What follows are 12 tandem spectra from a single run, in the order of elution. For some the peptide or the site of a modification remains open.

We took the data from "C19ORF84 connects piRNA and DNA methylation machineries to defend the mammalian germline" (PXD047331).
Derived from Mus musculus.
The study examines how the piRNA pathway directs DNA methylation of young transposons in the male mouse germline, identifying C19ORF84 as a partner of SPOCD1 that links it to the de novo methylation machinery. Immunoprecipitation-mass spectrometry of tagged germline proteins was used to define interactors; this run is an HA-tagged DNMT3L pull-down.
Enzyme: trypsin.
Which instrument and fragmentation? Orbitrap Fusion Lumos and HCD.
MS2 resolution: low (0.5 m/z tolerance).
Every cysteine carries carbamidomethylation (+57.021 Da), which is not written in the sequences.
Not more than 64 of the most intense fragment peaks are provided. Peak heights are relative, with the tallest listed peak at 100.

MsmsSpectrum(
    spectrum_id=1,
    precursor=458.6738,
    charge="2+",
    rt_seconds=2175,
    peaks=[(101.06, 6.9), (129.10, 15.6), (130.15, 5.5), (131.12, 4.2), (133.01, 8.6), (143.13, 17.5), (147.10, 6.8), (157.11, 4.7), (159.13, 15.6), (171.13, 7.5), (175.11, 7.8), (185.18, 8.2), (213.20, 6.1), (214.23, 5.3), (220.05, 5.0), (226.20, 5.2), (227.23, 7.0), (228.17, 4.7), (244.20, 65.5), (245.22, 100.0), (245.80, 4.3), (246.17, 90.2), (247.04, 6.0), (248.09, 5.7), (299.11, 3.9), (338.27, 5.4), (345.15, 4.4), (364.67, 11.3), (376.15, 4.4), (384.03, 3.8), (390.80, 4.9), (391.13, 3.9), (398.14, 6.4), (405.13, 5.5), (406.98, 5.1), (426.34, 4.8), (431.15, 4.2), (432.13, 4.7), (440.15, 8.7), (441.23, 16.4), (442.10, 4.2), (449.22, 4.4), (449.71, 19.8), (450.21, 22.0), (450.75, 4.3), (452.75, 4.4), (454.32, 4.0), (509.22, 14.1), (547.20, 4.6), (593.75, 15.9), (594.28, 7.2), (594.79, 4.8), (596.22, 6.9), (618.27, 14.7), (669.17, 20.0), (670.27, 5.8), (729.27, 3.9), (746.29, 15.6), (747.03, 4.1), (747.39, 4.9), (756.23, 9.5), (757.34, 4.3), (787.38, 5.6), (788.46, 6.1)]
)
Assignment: CSCGNYR, strong, 90%
Formula: C34H53N13O13S2; Species: Mus musculus; Stretches of unproven order: G4-N5
Interpreted peaks:
  669.17 y5
  449.71 prec-18(2+)
  509.22 y4
  756.23 y6
  133.01 a1
  175.11 y1
  670.27 y5+i
  338.27 y2
  220.05 a2
  157.11 y1-18
  757.34 y6+i

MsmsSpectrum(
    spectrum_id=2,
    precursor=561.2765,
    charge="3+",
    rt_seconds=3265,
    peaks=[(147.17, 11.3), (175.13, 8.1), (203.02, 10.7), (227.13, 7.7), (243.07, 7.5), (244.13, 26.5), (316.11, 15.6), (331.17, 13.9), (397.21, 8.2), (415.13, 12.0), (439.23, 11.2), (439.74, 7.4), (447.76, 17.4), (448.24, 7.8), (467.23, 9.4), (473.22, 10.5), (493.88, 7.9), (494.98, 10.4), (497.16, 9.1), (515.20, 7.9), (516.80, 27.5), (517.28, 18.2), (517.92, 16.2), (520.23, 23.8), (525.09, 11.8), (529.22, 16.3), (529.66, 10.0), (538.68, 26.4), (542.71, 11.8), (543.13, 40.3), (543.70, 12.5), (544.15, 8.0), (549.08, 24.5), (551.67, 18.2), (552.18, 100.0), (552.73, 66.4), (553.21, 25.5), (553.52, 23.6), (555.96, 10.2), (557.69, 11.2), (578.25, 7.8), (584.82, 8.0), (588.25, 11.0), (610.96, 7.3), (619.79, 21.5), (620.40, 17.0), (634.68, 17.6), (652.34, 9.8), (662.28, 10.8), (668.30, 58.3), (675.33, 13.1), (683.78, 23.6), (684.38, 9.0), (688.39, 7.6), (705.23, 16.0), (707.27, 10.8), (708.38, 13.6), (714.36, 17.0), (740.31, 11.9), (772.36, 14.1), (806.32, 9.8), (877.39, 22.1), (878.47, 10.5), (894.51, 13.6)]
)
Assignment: SDLQAM[+15.9949]TM[+15.9949]PTTPTKK, strong, 90%
Formula: C69H120N18O26S2; Species: Mus musculus; Stretches of unproven order: S1-D2, T7-M8, P12-K14
Interpreted peaks:
  683.78 y12(2+)
  619.79 y11(2+)
  316.11 b3
  772.36 y7
  675.33 y6
  740.31 y13(2+)
  147.17 y1
  662.28 b6
  203.02 b2
  473.22 y4
  497.16 b5-18
  175.13 a2
  515.20 b5
  493.88 y13(3+)
  610.96 y11-18(2+)

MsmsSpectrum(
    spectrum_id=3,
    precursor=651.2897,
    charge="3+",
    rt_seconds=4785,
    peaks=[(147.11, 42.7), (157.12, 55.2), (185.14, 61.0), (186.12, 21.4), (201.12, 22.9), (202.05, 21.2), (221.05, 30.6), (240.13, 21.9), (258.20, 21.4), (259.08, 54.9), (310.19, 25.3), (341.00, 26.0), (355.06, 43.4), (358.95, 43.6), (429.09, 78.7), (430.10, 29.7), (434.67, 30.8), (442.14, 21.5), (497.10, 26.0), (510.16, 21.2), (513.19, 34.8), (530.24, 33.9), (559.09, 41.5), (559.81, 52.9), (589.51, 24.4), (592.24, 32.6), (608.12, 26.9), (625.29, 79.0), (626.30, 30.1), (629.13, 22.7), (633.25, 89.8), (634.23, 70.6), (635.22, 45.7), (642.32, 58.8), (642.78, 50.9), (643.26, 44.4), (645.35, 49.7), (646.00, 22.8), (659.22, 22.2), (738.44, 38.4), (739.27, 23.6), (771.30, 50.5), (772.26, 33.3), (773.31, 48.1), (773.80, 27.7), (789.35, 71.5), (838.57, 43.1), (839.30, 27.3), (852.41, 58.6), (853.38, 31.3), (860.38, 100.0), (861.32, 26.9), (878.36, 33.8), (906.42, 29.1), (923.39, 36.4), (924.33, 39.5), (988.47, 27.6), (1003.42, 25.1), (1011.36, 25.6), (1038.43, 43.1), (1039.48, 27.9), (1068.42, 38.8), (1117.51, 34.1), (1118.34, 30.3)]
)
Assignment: EM[+15.9949]IQHCVDANIDEAYK, very strong, 99%
Formula: C81H126N22O30S2; Species: Mus musculus; Stretches of unproven order: E1-M2, I3-V7, E13-A14
Interpreted peaks:
  625.29 y5
  852.41 y7
  645.35 prec-18(3+)
  838.57 y14(2+)
  1038.43 y9
  147.11 y1
  738.44 y6
  923.39 y8
  853.38 y7+i
  626.30 y5+i
  906.42 y8-17
  1039.48 y9+i
  608.12 b10(2+) or y5-17
  1011.36 b8-18
  310.19 y2
  739.27 y6+i
  510.16 y4

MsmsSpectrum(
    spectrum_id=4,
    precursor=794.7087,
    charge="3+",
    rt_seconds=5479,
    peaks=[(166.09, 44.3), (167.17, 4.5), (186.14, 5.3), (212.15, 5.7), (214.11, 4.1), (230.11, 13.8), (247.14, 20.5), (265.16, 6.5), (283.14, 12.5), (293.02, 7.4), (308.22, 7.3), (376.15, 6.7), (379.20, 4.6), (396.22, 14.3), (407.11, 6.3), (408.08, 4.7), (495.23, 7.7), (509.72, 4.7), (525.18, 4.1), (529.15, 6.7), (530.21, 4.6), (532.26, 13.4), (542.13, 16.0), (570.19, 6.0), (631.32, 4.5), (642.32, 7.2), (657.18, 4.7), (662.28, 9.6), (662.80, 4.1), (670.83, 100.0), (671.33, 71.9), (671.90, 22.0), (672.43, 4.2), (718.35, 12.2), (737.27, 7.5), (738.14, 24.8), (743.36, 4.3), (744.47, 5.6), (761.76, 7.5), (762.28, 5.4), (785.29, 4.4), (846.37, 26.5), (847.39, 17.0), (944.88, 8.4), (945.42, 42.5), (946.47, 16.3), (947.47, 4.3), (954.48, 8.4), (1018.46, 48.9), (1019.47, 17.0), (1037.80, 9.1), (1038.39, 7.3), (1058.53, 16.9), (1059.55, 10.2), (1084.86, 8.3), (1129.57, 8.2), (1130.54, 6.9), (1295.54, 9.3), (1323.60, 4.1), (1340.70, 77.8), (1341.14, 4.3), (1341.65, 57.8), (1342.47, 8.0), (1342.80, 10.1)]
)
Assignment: VAHWYFSQLDSNSSDDINKR, strong, 90%
Formula: C104H152N30O35; Species: Mus musculus; Stretches of unproven order: V1-H3, F6-R20
Interpreted peaks:
  945.42 y16(2+)
  738.14 y18(3+) or y13-17(2+)
  1037.80 y17(2+)
  308.22 b3
  657.18 b5
  743.36 y6-17

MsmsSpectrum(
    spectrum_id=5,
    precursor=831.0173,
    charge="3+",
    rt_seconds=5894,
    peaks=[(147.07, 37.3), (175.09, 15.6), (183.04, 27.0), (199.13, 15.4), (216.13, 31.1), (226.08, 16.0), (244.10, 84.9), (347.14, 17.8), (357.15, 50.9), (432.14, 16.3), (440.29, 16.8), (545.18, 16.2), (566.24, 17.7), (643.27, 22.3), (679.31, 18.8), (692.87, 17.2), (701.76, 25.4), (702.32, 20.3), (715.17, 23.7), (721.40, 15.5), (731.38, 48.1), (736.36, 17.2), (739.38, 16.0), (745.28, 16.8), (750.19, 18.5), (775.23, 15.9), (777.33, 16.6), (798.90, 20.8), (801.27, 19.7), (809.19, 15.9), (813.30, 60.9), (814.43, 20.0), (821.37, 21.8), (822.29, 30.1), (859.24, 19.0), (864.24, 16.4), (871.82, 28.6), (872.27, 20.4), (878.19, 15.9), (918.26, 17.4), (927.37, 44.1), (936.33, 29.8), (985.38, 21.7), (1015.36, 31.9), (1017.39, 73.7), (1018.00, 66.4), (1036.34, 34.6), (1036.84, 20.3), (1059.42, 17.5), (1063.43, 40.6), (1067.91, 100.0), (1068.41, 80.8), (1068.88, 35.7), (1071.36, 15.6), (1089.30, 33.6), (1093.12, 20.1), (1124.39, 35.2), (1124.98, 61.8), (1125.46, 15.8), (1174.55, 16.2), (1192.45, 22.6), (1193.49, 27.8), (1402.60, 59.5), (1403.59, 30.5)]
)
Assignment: M[+15.9949]ESSCTM[+15.9949]TEPIEAQCEDLSLK, strong, 90%
Formula: C98H163N25O42S4; Species: Mus musculus; Stretches of unproven order: M1-M7, T8-E9, P10-I11, C15-L18, S19-L20
Interpreted peaks:
  1402.60 y12
  1063.43 y9
  147.07 y1
  1089.30 b9
  1403.59 y12+i
  701.76 y12(2+)
  715.17 b12(2+)
  1192.45 y10
  859.24 b7
  750.19 b13(2+)
  347.14 y3
  692.87 y12-18(2+)
  864.24 y7
  1071.36 b9-18

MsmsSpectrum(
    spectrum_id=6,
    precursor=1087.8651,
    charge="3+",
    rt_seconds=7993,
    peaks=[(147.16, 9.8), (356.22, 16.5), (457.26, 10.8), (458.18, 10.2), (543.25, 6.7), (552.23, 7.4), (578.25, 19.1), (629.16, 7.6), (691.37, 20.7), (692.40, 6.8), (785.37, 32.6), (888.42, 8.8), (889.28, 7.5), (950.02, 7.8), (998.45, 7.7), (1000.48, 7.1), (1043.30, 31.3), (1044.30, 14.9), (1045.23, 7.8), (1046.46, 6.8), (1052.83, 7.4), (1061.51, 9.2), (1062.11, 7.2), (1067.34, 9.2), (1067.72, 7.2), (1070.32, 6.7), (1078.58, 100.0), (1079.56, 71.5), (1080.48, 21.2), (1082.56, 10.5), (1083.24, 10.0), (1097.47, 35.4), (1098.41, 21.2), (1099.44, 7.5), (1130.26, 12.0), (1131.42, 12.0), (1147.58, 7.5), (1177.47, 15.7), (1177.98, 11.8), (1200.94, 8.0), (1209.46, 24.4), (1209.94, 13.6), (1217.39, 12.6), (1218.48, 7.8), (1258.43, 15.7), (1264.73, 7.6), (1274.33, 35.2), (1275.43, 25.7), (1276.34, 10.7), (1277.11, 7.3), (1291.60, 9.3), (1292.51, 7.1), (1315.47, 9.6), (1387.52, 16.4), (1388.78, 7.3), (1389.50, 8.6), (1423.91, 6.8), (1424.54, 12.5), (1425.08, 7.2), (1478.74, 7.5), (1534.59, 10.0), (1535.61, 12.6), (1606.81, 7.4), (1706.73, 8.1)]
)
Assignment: LHDLVLPLVM[+15.9949]SVQQGEVLGSSPYNSSCCR, strong, 90%
Formula: C138H225N39O46S3; Species: Mus musculus; Stretches of unproven order: L1-V5, P7-V9, S11-E16, P22-R29
Interpreted peaks:
  1274.33 y11
  1043.30 y8
  1275.43 y11+i
  691.37 b6
  578.25 b5
  1387.52 y12
  1044.30 y8+i
  1535.61 b28-17(2+) or b28-18(2+)
  1217.39 y10
  1131.42 y20(2+)
  1130.26 y9
  888.42 b16(2+)
  1218.48 y10+i
  1147.58 b10
  1000.48 b9
  692.40 b6+i

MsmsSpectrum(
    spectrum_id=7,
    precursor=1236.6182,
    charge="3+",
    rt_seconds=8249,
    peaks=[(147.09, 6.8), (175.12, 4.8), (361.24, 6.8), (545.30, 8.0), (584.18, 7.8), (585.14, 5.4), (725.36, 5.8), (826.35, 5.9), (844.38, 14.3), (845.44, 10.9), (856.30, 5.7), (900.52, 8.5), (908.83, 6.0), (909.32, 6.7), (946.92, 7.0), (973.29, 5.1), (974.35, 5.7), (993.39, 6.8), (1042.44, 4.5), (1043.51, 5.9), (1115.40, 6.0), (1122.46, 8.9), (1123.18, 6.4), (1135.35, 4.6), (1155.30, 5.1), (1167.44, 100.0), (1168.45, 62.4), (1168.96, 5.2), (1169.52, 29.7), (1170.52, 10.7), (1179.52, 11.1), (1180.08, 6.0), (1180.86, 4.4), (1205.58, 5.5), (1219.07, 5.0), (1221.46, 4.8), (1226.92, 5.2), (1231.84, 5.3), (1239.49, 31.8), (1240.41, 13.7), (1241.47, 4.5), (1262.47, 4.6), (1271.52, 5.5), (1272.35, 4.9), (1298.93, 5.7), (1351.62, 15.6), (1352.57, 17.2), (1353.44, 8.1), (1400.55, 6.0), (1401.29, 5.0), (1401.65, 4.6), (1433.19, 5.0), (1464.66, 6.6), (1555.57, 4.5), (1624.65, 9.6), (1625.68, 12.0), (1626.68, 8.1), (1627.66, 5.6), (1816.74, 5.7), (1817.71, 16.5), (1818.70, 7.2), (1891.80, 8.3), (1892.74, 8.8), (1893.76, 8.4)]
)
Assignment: SKVETPTTPSSPSTPTFAPAVCLLAPCYLTGDSVR, strong, 90%
Formula: C162H259N41O54S2; Species: Mus musculus; Stretches of unproven order: S1-T5, P6-T8, P9-S11, P12-T14, P15-A18, P19-A20, L24-A25, P26-D32, S33-V34
Interpreted peaks:
  1167.44 y10
  1168.45 y10+i
  1239.49 y23-18(2+)
  1351.62 y12
  844.38 b8
  1625.68 y14+i
  1179.52 b23(2+)
  1624.65 y14
  1122.46 b22(2+)
  1892.74 y17+i
  1891.80 y17
  545.30 b5
  584.18 y10(2+)
  946.92 y17(2+)
  361.24 y3
  993.39 b20(2+)
  1464.66 y13
  1400.55 b14
  908.83 b18(2+)
  1115.40 b11
  826.35 b8-18
  725.36 b7-18
  1816.74 b18
  175.12 y1
  1221.46 y11-17
  1042.44 b21(2+)

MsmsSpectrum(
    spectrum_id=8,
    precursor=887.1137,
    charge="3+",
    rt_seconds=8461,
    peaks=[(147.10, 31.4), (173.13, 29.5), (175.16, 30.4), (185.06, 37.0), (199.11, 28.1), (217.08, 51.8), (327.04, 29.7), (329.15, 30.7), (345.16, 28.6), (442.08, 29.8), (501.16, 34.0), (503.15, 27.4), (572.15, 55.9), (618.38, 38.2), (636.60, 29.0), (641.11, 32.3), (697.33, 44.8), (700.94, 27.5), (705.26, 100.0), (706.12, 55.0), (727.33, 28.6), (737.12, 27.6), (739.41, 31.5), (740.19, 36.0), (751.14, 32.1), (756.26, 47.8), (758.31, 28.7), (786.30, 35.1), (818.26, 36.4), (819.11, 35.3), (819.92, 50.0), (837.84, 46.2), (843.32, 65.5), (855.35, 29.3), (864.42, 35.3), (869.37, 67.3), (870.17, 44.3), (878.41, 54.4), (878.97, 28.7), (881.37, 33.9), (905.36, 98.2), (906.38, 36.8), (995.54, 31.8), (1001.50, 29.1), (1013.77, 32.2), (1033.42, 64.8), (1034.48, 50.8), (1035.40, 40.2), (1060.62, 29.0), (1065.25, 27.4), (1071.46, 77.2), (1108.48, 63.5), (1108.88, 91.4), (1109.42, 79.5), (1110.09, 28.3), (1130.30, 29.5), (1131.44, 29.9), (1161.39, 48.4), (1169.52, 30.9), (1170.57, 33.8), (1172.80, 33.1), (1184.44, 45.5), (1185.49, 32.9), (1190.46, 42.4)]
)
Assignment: QSNNGVPAGPCSFAEELSRILEKR, moderate, 80% / DGLPAGQELLGYKAVDPETSSGEGLR, very weak, 5%
The evidence is split between these peptides.
Interpreted peaks (first sequence):
  1108.88 y20(2+)
  869.37 y14(2+)
  697.33 b7
  501.16 b5
  881.37 prec-18(3+)
  1169.52 b12
  175.16 y1
  1001.50 b19(2+)
  199.11 b2-17
  737.12 y12-18(2+)

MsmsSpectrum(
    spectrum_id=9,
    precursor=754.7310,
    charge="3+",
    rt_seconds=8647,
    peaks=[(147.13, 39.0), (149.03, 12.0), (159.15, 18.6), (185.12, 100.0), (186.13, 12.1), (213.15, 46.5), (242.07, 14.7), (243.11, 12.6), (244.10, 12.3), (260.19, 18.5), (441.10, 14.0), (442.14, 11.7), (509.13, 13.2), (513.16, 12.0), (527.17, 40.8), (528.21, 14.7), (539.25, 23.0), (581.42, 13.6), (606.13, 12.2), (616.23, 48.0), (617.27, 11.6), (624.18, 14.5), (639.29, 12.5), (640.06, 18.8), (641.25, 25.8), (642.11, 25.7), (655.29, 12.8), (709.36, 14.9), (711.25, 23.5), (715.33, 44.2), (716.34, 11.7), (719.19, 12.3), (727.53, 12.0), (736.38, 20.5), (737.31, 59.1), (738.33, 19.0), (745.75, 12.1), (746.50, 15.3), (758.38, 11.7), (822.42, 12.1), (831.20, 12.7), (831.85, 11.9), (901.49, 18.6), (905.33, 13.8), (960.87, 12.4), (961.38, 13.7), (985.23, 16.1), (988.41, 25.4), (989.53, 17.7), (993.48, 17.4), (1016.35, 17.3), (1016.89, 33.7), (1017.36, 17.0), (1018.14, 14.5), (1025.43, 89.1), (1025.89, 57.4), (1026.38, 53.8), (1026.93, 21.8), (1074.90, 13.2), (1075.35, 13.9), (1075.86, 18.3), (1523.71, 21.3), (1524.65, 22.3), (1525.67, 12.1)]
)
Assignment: LVELM[+15.9949]HPSFGFSWVLQDLK, strong, 90%
Formula: C107H160N24O28S; Species: Mus musculus; Stretches of unproven order: L4-M5, P7-F11, L15-D17
Interpreted peaks:
  185.12 a2
  1025.43 y17(2+)
  616.23 y5
  213.15 b2
  715.33 y6
  147.13 y1
  641.25 y16(3+)
  988.41 y8
  1524.65 y13+i
  1523.71 y13
  901.49 y7
  159.15 imm(W)
  260.19 y2
  989.53 y8+i
  993.48 b17-17(2+) or b17-18(2+)
  242.07 y2-18
  1075.35 y18(2+)
  905.33 b8-18
  961.38 y16(2+)
  831.20 y14(2+)
  716.34 y6+i
  617.27 y5+i

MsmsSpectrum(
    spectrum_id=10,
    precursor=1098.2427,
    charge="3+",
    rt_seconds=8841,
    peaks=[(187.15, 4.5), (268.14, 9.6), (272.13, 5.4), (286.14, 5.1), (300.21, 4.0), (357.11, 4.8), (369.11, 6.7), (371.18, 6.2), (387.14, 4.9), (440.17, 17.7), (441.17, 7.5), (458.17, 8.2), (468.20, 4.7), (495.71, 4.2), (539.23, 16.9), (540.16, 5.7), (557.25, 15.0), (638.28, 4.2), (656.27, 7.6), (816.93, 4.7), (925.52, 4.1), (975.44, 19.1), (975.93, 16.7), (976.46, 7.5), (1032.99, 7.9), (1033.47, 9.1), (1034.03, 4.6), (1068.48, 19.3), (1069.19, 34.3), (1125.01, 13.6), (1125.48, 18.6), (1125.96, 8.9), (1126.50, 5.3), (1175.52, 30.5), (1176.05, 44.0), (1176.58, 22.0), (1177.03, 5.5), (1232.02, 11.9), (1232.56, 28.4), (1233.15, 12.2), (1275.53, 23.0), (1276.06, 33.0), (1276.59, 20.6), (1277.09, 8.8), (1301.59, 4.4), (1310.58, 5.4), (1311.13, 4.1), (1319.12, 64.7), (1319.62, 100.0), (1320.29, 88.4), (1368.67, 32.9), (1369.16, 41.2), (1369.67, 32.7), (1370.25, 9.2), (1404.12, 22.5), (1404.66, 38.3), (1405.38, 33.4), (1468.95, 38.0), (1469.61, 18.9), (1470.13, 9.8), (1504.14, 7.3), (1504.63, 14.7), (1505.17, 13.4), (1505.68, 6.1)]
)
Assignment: VSVAEAVSSLTIADAFVGACEGPAPPRPALPSR, very strong, 99%
Formula: C144H234N40O46S; Species: Mus musculus; Stretches of unproven order: V1-S2, I12-A13, A15-V17, G18-A24, P25-P28, A29-R33
Interpreted peaks:
  1319.62 y26(2+)
  1176.05 y23(2+)
  1369.16 y27(2+)
  1404.66 y28(2+)
  1468.95 y29(2+)
  1276.06 y25(2+)
  1232.56 y24(2+)
  1068.48 y21(2+) or b22(2+)
  1125.48 y22(2+)
  539.23 b6-18 or y16-18(3+)
  975.93 y19(2+)
  557.25 b6
  268.14 b3-18
  1033.47 y20(2+)
  458.17 a5
  656.27 b7
  1504.14 y30(2+)
  272.13 y5(2+)
  286.14 b3
  357.11 b4
  468.20 b5-18
  816.93 y16(2+)
  187.15 b2
  638.28 b7-18
  495.71 y9(2+)
  925.52 b10-18

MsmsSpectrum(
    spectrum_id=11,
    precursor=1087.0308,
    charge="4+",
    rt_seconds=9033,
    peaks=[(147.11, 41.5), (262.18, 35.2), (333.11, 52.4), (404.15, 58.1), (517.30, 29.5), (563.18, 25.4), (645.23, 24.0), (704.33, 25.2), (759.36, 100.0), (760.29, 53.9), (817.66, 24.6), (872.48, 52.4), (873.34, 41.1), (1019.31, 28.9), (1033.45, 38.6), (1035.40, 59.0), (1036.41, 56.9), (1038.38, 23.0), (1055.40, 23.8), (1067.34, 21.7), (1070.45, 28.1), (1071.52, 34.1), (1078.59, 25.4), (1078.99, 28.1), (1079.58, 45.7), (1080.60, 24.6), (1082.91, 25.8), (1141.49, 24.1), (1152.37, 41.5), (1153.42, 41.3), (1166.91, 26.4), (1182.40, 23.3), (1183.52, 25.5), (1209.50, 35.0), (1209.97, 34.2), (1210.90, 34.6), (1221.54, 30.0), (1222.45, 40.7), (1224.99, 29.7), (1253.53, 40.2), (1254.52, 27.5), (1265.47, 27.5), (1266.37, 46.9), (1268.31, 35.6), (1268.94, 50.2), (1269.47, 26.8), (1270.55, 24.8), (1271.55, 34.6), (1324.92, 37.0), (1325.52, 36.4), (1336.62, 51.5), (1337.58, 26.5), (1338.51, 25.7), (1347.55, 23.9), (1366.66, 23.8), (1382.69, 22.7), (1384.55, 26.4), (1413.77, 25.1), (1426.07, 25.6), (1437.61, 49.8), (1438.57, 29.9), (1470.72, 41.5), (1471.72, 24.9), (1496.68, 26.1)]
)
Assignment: ISPETLEQDGTVLLPDCHTEGQNILFTDGEYINQIAASR, very strong, 99%
Formula: C187H294N50O67S; Species: Mus musculus; Stretches of unproven order: I1-G10, T11-L14, P15-E20, G21-Q22, L25-F26, G29-E30, S38-R39
Interpreted peaks:
  759.36 y7
  1035.40 y9
  404.15 y4
  760.29 y7+i
  333.11 y3
  872.48 y8
  1336.62 y12
  1437.61 y13
  1253.53 b12-17
  1324.92 b24(2+)
  1268.31 b23(2+)
  262.18 y2
  1210.90 b22(2+)
  1221.54 y11
  1438.57 y13+i
  517.30 y5
  1070.45 b10
  1254.52 b12-17+i
  1337.58 y12+i
  1496.68 b14
  645.23 y6
  1055.40 y19(2+)
  1366.66 b13-17

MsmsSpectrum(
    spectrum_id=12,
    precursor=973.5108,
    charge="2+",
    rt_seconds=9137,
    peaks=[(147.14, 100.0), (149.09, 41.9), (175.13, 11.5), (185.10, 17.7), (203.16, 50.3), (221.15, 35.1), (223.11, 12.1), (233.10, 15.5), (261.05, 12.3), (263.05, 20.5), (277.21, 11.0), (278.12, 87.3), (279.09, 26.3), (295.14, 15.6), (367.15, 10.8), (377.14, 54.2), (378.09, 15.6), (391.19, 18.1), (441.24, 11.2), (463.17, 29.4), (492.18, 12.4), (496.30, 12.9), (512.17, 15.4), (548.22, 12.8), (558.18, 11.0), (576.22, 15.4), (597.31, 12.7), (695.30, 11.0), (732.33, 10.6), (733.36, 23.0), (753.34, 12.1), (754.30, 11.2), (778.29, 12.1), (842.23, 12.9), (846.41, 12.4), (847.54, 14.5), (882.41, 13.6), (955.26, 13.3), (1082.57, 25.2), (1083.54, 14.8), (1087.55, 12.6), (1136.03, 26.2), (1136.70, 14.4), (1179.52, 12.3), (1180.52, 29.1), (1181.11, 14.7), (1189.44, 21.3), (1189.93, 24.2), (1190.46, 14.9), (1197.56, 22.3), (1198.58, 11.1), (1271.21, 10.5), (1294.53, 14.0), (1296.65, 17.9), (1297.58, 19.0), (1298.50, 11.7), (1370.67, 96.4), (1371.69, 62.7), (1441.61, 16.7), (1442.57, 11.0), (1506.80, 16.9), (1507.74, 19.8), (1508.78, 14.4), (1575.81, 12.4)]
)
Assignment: SIM[+15.9949]DLPWQIIQISETR, strong, 90%
Formula: C86H140N22O27S; Species: Mus musculus; Stretches of unproven order: S1-D4, P6-W7, Q8-I9, Q11-I12, S13-T15
Interpreted peaks:
  1370.67 y11
  1371.69 y11+i
  463.17 b4
  1082.57 b9-18
  733.36 y6
  576.22 b5
  548.22 a5
  1087.55 y9
  492.18 y4
  846.41 y7
  175.13 y1
  558.18 b5-18